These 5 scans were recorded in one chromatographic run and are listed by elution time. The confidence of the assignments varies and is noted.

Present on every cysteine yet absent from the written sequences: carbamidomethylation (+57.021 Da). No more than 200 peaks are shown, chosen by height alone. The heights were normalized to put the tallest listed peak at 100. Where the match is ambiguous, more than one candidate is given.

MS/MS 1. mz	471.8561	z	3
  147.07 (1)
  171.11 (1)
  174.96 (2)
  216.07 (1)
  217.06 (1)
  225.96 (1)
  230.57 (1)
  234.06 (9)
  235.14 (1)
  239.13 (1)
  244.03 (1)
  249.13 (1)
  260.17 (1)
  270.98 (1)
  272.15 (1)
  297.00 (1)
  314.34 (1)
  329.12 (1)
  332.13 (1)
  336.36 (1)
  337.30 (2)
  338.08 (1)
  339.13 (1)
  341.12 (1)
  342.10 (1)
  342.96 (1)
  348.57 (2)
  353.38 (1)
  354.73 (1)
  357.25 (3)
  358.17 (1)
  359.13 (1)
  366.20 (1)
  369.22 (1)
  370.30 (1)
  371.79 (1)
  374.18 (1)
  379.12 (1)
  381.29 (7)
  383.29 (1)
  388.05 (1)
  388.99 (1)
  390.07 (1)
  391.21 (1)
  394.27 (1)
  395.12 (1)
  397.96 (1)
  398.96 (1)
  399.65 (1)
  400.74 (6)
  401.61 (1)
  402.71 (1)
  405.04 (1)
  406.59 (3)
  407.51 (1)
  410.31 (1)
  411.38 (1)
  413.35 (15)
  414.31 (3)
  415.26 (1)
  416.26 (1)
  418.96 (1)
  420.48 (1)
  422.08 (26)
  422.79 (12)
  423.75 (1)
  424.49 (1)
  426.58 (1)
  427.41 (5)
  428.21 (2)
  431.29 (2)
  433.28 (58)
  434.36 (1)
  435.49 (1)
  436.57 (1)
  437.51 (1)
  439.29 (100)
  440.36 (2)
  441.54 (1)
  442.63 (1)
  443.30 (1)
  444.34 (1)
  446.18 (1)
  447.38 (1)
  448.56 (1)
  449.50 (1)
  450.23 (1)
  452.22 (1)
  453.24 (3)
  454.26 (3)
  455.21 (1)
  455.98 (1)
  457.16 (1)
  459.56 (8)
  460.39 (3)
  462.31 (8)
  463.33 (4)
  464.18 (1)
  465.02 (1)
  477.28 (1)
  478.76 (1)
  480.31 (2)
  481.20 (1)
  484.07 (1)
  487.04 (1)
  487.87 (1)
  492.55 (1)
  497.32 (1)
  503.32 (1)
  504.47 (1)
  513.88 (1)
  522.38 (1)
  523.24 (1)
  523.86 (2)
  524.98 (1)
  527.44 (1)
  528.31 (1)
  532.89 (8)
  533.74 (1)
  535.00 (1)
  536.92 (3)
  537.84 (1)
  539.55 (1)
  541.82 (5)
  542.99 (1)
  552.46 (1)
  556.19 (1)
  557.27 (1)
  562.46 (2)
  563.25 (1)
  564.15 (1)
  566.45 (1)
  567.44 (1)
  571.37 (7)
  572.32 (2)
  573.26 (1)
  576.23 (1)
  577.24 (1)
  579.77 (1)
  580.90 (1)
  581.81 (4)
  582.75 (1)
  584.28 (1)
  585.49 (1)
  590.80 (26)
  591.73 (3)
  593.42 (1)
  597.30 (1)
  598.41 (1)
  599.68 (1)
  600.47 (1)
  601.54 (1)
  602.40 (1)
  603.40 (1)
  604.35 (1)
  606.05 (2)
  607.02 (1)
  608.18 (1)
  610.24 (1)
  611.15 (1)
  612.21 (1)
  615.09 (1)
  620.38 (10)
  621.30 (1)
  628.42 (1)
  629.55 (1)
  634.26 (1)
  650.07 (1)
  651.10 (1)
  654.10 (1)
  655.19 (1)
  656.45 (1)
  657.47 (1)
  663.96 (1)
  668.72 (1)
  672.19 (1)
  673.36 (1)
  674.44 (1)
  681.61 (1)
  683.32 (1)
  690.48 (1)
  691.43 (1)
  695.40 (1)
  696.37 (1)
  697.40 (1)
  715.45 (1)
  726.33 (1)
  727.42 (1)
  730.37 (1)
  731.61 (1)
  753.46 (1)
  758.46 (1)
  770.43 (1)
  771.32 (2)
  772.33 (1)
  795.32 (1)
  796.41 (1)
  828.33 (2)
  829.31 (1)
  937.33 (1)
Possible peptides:
#1 SSS(ph)ISS(ph)IDKDSK (toss-up)
#2 SSS(ph)IS(ph)SIDKDSK (long shot)
#3 SSS(ph)ISSIDKDS(ph)K (long shot)
Ion assignments (top candidate): 439.29 [precursor-H3PO4+++] | 590.80 [b10++] | 620.38 [y10++] | 234.06 [y2] | 571.37 [y10-H3PO4++] | 541.82 [b10-H3PO4++] | 581.81 [b10-H2O++] | 357.25 [b4-H3PO4] | 536.92 [y9++] | 431.29 [y8-H3PO4++] | 480.31 [y8++] | 358.17 [b4-H3PO4 13C]

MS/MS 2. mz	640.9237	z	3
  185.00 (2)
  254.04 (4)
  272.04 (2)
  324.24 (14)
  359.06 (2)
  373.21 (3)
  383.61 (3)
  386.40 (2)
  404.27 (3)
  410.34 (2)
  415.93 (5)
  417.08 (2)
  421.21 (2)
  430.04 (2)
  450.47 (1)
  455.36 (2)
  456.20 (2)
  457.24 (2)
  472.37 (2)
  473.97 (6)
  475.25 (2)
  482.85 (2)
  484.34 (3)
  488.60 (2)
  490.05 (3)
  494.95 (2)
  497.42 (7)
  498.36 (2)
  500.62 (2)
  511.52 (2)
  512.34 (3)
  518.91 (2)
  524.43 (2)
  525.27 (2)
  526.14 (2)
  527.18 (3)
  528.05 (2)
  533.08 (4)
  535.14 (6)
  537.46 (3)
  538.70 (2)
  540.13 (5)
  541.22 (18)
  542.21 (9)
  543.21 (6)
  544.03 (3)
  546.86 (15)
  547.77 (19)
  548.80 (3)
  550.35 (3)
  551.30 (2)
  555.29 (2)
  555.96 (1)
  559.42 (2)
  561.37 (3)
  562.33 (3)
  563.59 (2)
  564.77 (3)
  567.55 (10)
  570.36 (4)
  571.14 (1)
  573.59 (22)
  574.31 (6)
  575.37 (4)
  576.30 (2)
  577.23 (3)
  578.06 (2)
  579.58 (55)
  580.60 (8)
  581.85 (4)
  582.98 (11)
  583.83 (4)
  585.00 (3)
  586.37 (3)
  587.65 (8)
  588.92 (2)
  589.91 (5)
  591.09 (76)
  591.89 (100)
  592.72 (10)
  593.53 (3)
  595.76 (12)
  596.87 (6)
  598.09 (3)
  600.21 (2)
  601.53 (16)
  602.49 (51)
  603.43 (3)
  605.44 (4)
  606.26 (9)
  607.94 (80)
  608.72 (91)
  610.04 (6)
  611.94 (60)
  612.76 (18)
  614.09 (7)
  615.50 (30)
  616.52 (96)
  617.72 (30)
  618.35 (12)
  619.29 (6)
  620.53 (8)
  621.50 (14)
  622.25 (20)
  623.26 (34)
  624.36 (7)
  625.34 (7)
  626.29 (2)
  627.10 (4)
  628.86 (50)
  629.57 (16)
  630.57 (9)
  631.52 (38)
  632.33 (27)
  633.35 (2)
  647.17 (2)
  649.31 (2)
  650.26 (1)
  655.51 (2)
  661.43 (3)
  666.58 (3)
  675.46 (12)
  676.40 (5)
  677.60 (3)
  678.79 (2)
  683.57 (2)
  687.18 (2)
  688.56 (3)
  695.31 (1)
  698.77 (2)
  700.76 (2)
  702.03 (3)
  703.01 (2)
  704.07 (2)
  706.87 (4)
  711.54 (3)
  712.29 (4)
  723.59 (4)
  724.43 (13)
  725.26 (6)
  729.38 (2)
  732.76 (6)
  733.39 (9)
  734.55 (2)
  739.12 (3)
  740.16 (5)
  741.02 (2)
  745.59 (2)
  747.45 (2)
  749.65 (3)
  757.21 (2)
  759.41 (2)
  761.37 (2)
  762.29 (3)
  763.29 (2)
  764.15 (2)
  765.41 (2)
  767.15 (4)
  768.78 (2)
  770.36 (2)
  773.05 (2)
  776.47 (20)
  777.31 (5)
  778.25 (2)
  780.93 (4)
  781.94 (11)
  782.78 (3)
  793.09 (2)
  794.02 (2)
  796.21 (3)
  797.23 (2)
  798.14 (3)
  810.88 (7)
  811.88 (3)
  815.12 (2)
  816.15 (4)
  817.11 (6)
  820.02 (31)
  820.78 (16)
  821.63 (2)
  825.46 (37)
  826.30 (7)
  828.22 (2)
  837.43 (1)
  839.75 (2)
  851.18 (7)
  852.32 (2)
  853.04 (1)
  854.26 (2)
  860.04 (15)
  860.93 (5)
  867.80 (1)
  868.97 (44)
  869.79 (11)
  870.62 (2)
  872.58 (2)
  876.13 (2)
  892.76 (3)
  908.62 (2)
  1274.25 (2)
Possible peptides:
#1 SPSSDS(ph)WTCADASTGRR (very likely)
#2 SPSSDSWT(ph)CADASTGRR (long shot)
Intensity explained: 29%
Ion assignments (top candidate): 608.72 [precursor-H3PO4+++] | 611.94 [y16+++] | 579.58 [y15+++ or y16-H3PO4+++] | 628.86 [b11-H2O++] | 868.97 [y15++] | 825.46 [y14++] | 623.26 [b6-H2O] | 820.02 [y15-H3PO4++] | 776.47 [y14-H3PO4++] | 547.77 [y10++] | 860.04 [y15-H2O++] | 324.24 [y6++] | 724.43 [y12++] | 675.46 [y12-H3PO4++] | 781.94 [y13++] | 762.29 [y7] | 359.06 [b4] | 272.04 [b3]

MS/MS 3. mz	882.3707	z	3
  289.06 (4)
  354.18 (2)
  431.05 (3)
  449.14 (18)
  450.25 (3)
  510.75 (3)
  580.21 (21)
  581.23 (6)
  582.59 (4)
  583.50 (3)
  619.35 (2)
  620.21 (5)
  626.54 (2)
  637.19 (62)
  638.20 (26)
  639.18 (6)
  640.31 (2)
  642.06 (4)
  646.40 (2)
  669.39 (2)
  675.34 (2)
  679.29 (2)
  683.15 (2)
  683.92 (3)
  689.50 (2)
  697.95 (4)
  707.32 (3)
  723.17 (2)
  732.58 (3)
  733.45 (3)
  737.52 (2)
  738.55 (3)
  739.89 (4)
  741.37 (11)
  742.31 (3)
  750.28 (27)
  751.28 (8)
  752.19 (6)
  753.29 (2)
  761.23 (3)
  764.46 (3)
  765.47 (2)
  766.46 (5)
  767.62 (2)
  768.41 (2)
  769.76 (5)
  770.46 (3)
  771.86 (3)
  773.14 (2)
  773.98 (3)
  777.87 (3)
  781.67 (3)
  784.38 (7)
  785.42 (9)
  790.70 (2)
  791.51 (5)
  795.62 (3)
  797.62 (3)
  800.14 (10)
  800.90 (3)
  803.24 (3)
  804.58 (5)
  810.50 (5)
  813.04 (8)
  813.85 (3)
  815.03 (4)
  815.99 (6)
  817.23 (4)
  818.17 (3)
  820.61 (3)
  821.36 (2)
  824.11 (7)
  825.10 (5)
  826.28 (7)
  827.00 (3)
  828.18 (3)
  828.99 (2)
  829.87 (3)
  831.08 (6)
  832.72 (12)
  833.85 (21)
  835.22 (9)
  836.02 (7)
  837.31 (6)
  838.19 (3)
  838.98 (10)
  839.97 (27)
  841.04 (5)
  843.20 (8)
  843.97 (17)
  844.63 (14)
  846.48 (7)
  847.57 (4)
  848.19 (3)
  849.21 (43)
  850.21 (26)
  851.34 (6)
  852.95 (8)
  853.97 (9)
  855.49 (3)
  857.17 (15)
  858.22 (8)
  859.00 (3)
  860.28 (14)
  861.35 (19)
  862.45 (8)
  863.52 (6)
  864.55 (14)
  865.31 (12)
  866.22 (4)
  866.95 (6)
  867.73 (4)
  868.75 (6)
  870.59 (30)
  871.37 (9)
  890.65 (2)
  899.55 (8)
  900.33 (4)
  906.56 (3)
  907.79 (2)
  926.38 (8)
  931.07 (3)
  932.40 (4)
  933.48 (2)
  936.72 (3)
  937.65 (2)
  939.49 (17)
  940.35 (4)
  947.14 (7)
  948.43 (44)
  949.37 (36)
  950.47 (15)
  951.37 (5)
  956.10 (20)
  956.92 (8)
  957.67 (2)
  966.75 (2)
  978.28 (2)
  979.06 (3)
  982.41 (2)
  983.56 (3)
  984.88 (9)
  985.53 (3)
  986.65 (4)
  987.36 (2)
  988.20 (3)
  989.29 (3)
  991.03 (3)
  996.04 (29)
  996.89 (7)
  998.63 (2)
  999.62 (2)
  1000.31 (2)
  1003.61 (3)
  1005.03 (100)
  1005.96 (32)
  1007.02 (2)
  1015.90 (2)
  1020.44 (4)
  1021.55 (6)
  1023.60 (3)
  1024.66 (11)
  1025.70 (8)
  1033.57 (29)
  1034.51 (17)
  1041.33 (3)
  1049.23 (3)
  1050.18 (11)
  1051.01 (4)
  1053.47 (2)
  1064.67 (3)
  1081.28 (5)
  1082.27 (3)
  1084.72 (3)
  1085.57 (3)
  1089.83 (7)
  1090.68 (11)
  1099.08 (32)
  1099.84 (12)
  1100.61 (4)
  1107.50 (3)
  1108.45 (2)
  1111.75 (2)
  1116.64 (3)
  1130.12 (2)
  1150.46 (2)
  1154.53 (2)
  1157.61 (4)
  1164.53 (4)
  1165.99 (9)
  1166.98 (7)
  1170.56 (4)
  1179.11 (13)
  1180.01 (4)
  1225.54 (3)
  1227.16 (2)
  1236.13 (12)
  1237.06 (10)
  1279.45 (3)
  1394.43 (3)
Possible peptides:
#1 SLNPQKS(ph)GEEEDSGSAAQLGMCNR (toss-up)
#2 S(ph)LNPQKSGEEEDSGSAAQLGMCNR (long shot)
#3 SLNPQKSGEEEDS(ph)GSAAQLGMCNR (long shot)
Ion assignments (top candidate): 1005.03 [b19++] | 637.19 [y5] | 948.43 [b18++] | 949.37 [y8] | 1099.08 [b21++] | 996.04 [b19-H2O++] | 1033.57 [b20++] | 839.97 [b16-H2O++] | 750.28 [y6] | 638.20 [y5 13C] | 580.21 [y4] | 956.10 [b19-H3PO4++] | 861.35 [y7-NH3] | 449.14 [y3] | 939.49 [b18-H2O++] | 950.47 [y8 13C] | 860.28 [y7-H2O] | 1179.11 [b22++] | 1236.13 [b23++] | 741.37 [b13++] | 1050.18 [b21-H3PO4++] | 800.14 [b16-H3PO4++] | 1165.99 [y21++] | 835.22 [b7 or b17-H3PO4++] | 984.88 [b20-H3PO4++] | 899.55 [b18-H3PO4++] | 751.28 [y6 13C] | 862.45 [y7-NH3 13C] | 581.23 [y4 13C] | 1020.44 [y9] | 1164.53 [y11] | 1107.50 [y10] | 450.25 [y3 13C] | 1394.43 [b12] | 1108.45 [y10 13C] | 1150.46 [b10]

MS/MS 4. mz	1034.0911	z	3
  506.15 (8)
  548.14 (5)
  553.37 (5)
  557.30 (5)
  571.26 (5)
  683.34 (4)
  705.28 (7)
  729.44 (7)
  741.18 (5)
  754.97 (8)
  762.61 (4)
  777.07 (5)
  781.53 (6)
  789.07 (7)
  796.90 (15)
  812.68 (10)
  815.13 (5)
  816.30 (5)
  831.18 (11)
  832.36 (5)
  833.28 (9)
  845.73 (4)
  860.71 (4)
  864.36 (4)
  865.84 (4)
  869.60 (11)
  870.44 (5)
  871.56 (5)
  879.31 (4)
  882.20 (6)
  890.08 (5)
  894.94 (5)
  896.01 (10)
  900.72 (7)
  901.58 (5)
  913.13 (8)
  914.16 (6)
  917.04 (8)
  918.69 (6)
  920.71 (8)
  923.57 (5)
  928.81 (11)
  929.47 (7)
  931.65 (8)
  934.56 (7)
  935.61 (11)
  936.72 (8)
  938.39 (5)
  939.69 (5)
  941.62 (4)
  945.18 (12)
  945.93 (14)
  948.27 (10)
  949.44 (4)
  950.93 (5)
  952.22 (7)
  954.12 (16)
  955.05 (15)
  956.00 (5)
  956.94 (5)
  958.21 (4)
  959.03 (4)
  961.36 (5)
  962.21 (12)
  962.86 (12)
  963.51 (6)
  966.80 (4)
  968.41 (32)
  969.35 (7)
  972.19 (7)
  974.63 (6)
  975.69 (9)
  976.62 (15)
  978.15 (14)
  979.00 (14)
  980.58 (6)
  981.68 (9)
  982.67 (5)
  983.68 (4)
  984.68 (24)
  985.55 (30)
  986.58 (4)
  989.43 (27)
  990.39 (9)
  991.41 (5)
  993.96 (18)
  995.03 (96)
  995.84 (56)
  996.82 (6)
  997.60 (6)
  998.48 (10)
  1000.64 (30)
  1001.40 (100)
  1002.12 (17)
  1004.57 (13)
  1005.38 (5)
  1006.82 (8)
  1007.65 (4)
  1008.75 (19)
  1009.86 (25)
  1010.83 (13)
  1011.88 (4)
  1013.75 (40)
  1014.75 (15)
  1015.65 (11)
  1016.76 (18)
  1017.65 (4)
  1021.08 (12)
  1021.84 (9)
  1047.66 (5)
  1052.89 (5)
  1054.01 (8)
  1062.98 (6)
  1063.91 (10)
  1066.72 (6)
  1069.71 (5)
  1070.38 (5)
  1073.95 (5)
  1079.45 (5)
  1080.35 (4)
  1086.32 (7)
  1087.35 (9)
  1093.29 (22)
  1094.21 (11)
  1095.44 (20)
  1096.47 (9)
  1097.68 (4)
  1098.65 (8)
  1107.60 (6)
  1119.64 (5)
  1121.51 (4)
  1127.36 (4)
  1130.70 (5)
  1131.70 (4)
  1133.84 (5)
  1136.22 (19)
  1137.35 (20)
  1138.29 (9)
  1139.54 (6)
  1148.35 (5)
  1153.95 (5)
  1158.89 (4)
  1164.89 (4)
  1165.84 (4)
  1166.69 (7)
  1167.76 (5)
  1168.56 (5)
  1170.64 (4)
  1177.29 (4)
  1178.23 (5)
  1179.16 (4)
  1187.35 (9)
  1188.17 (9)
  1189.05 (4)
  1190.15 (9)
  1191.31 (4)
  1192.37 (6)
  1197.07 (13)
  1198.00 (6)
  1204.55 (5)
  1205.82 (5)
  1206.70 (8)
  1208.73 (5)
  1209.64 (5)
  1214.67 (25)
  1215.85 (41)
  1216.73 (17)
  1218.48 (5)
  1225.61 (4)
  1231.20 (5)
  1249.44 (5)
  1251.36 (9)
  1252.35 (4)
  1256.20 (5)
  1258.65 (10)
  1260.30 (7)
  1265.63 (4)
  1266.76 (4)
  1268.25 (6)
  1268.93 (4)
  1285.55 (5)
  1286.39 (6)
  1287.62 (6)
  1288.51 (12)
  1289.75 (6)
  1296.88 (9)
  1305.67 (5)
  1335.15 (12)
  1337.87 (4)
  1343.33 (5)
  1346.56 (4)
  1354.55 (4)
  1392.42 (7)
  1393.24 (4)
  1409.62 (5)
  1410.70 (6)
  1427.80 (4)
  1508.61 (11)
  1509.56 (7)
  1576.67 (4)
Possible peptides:
#1 DMPHPLAGSSSEEAVGGDST(ph)PS(ph)PDLLM(ox)AR (toss-up)
#2 DMPHPLAGSSSEEAVGGDS(ph)TPS(ph)PDLLM(ox)AR (toss-up)
Ion assignments (top candidate): 1001.40 [precursor-H3PO4+++] | 1095.44 [y9] | 796.90 [y14++] | 1508.61 [b15] | 869.60 [b18++] | 998.48 [y8] | 1096.47 [y9 13C] | 913.13 [b19++] | 754.97 [b15++] | 506.15 [y4] | 1509.56 [b15 13C] | 997.60 [y9-H3PO4] | 1409.62 [b14] | 1265.63 [y11-H3PO4] | 1266.76 [y11-H3PO4 13C]

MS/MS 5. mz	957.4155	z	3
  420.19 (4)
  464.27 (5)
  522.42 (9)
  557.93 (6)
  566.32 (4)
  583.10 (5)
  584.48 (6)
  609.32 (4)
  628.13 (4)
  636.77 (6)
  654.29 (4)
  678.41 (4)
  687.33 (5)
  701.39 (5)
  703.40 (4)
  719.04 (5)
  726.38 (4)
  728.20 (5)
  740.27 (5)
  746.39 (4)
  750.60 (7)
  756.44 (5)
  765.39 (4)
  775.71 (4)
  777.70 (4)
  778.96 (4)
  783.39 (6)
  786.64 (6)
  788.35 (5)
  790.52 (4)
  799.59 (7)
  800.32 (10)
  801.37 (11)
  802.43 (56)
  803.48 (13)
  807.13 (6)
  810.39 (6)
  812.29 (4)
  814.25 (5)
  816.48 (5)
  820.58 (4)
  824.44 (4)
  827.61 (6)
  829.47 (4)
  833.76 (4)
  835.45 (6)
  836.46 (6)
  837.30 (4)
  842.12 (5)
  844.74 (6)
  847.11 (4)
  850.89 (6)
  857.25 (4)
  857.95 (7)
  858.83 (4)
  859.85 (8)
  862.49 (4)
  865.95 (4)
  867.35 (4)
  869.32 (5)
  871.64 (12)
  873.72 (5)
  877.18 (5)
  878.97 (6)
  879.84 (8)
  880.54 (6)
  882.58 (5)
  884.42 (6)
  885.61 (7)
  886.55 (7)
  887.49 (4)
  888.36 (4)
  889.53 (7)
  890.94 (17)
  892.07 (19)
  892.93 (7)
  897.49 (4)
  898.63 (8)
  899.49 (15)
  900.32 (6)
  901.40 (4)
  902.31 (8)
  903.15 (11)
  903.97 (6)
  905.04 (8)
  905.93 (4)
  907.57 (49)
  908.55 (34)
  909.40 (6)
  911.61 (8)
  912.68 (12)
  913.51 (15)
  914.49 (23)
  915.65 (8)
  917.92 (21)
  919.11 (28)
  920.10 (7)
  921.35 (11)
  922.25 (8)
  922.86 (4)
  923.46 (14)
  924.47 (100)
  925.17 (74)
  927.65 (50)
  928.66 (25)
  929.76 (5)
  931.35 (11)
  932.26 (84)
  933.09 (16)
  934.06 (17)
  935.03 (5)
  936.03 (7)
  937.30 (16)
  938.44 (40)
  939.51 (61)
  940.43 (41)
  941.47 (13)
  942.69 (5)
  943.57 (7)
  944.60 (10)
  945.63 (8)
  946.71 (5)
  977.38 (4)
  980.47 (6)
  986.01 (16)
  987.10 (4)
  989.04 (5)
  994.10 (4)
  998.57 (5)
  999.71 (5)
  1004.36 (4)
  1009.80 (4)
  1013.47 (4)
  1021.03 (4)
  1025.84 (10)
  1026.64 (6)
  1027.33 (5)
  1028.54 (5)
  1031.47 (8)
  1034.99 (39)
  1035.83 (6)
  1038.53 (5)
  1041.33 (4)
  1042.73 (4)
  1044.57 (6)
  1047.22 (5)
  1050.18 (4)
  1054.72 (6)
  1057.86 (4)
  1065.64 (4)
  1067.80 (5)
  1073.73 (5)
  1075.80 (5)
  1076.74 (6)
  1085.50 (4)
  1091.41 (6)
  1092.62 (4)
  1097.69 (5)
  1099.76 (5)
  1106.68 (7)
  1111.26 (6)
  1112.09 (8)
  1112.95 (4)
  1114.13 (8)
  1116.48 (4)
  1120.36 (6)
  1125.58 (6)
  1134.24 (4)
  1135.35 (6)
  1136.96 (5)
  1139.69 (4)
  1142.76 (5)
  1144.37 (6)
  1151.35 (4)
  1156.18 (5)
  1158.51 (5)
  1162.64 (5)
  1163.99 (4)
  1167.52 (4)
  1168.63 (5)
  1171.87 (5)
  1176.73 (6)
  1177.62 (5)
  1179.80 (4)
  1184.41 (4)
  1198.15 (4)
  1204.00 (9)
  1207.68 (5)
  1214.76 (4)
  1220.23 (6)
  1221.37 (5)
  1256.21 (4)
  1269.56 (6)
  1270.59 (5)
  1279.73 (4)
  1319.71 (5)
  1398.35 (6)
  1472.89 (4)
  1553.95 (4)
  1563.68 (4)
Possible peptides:
#1 VPPGIGPAIPEEDTVES(ph)ASDES(ph)LGESK (long shot)
#2 VPPGIGPAIPEEDTVES(ph)ASDESLGES(ph)K (long shot)
#3 VPPGIGPAIPEEDTVES(ph)AS(ph)DESLGESK (long shot)
#4 VPPGIGPAIPEEDTVESAS(ph)DES(ph)LGESK (long shot)
Ion assignments (top candidate): 924.47 [precursor-H3PO4+++] | 802.43 [b9] | 1034.99 [y18++] | 937.30 [y17-H3PO4++] | 899.49 [b10] | 803.48 [b9 13C] | 871.64 [b18-H3PO4++] | 801.37 [b16++] | 1025.84 [y18-H2O++] | 944.60 [y8] | 1204.00 [y22++] | 1031.47 [y9] | 900.32 [b10 13C] | 464.27 [b5] | 1028.54 [b11] | 420.19 [y4]

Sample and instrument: Organism(s): Mus musculus. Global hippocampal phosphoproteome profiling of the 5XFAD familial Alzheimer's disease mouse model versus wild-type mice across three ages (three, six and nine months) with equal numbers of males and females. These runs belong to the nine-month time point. Sample conditions: material: hippocampus; time: 9 months of age; extract: TiO2-enriched phosphopeptides. Proteolysis: trypsin. Instrument and fragmentation method: LTQ Orbitrap Elite, CID. The fragment scans are low resolution (about ±0.5 m/z).